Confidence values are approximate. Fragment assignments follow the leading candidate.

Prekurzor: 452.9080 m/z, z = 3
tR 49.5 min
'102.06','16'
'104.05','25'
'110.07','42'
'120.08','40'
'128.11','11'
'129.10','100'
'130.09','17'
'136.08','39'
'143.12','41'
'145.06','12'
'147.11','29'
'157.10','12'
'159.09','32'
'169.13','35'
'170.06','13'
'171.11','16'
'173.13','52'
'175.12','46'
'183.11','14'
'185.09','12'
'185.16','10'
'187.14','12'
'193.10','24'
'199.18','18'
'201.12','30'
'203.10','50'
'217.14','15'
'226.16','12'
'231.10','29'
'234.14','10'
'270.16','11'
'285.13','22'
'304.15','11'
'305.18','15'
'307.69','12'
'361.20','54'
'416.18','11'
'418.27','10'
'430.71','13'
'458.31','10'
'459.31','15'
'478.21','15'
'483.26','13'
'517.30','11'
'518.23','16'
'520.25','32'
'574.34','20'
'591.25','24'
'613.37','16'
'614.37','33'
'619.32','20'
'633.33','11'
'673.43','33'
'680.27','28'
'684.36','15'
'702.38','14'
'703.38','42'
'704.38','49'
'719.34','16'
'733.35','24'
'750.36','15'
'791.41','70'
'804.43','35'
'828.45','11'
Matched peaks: 147.11: y1 +K, 517.30: y4 +NQK, 614.37: y5 +P, 307.69: y5²⁺, 828.45: y7 +VD, 483.26: y8²⁺ +H, 129.10: y1-H2O, 130.09: y1-NH3, 217.14: a2, 104.05: M immonium, 110.07: H immonium, 120.08: F immonium
Proposed peptide: LMFHVDPNQKK
Confidence in the match: more likely than not, 75%
Lower-ranked matches: nothing close
Observed mass: 1355.702 Da

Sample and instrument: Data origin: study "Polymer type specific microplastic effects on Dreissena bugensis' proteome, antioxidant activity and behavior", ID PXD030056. organism=Dreissena rostriformis bugensis. Sample conditions: material: digestive gland. The enzyme used for digestion was trypsin. The mass spectrometer used for acquisition was Q Exactive HF-X.